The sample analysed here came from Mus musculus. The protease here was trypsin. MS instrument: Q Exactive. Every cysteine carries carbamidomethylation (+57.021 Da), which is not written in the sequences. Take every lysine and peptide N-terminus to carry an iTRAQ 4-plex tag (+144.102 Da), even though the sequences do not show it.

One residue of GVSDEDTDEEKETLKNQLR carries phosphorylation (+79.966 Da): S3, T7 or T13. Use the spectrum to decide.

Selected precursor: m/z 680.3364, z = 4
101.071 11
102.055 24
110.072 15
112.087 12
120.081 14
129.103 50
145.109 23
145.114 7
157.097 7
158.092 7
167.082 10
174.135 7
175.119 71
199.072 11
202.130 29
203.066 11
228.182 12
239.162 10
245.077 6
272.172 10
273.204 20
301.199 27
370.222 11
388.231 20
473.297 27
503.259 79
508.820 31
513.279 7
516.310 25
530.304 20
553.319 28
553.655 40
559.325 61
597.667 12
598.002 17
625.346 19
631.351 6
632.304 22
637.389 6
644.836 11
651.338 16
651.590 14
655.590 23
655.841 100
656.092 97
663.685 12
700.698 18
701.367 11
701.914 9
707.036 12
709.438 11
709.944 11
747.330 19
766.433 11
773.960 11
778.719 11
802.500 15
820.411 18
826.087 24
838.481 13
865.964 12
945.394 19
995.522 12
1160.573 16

The modification sits at T7, so the peptide is GVSDEDT(ph)DEEKETLKNQLR. Take b3 at 388.231, b4 at 503.259 and b5 at 632.304: this evidence fits T7 and not S3. T7, not T13, is consistent with y9^3 at 473.297, y7^2 at 508.820 and y11^3 at 559.325.

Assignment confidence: 99%
Matched peaks: 655.841 -> precursor-H3PO4^4 | 656.092 -> precursor-H3PO4^4 iso1 | 503.259 -> b4 | 175.119 -> y1 | 559.325 -> y11^3 | 508.820 -> y7^2 | 202.130 -> b1 | 301.199 -> b2 | 473.297 -> y9^3 | 516.310 -> y10^3 | 102.055 -> imm. E | 145.109 -> intact tag | 632.304 -> b5 | 530.304 -> y4 | 388.231 -> b3 | 273.204 -> a2 | 945.394 -> b8-H3PO4 | 747.330 -> b6 | 598.002 -> y12^3 iso1 | 1160.573 -> y17-H3PO4^2 | 802.500 -> y5 | 838.481 -> y11^2 | 597.667 -> y12^3 | 112.087 -> imm. R-NH3 | 773.960 -> y10^2 | 370.222 -> b3-H2O | 203.066 -> int(SD) | 709.944 -> y9^2 iso1 | 709.438 -> y9^2 | 101.071 -> imm. Q | 158.092 -> y1-NH3 | 513.279 -> y4-NH3 | 174.135 -> a1 | 245.077 -> int(DE)